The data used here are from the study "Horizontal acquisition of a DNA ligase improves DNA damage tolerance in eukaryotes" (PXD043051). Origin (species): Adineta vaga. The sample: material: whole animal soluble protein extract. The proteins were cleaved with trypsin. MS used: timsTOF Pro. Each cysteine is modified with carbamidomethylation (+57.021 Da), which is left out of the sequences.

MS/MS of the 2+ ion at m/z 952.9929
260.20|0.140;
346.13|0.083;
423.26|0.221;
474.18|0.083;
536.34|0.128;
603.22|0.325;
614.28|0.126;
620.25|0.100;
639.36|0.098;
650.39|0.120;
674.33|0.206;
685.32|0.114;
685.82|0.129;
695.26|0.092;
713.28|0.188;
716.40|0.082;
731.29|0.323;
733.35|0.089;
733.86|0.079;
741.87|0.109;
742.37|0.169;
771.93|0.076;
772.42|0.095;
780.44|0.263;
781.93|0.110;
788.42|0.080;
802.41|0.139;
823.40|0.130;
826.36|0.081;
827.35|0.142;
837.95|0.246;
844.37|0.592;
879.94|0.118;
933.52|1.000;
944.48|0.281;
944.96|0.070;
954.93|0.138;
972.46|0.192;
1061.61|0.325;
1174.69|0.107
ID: TEDQEQLKPWNLYLK (confidence 99%)
Modifications: none
Elemental formula: C87H133N21O27
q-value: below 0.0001
Order not fixed by the main ion series: T1-E2, P9-W10
Assignments:
260.20	y2+
346.13	b3+
423.26	y3+
474.18	b4+
536.34	y4+
603.22	b5+
650.39	y5+
674.33	internal-PWNLY
685.32	b11++
685.82	b11++ 13C
713.28	b6-H2O+
716.40	y11++
731.29	b6+
733.35	b12-NH3++
741.87	b12++
742.37	b12++ 13C
771.93	y12-NH3++
772.42	y12-NH3++ 13C
780.44	y12++
823.40	b13++
826.36	b7-H2O+
827.35	b7-NH3+
837.95	y13++
844.37	b7+
879.94	b14++
933.52	y7+
944.48	prec-NH3++
972.46	b8+
1061.61	y8+
1174.69	y9+